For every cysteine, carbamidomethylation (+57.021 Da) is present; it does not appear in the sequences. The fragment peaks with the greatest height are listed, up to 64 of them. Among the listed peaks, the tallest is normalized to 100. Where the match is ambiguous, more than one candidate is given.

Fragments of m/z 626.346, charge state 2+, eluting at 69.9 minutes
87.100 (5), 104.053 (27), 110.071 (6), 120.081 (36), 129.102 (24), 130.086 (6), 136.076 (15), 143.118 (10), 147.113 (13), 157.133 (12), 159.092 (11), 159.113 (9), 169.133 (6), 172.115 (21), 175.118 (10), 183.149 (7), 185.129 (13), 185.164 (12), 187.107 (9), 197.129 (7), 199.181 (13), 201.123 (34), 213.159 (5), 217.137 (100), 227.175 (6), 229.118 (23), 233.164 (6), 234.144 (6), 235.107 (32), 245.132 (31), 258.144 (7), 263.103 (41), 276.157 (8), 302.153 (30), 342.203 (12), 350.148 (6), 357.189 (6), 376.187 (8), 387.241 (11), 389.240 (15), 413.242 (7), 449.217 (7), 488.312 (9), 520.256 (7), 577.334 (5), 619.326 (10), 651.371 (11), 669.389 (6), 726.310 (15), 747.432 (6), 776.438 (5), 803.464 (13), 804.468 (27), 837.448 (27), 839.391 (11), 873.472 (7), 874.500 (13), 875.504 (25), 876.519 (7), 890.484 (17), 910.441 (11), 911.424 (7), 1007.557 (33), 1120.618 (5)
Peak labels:
mz,ion
147.113,y1
276.157,y2
389.240,y3
488.312,y4
651.371,y5
837.448,y6
1007.557,y8
245.132,b2
302.153,b3
129.102,y1-H2O
130.086,y1-NH3
258.144,y2-H2O
217.137,a2
342.203,internal-VIE
357.189,internal-GIW
449.217,internal-WYV
520.256,internal-GIWY
104.053,M immonium
136.076,Y immonium
159.092,W immonium
Proposed sequence: MLGIWYVIEK
Certainty: 0.99
Mods: none | Calculated monoisotopic mass: 1250.6733 Da | Backbone bonds with an ion: 8 of 9 | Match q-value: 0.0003 | From protein: Apolipoprotein D (PSYICH_LOCUS15107, A0A9P0D6Y8) | Residues: 42-51 | Organism: Psylliodes chrysocephalus | Neutral mass: 1250.677 Da | Order not fixed by the main ion series: M1-L2

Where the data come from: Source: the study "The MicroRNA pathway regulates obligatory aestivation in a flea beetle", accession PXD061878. Derived from Psylliodes chrysocephalus. Whole bodies of four females pooled, urea/thiourea extraction, chloroform/methanol precipitation, trypsin digestion in RapiGest, C18 StageTip cleanup; nano-LC reversed phase on Q Exactive HF, data-dependent top-10 HCD, label-free quantification in MaxQuant. Recorded for this sample: material: whole body, adult females (pool of 4). The proteins were cleaved with trypsin. Fragment ions were generated by HCD.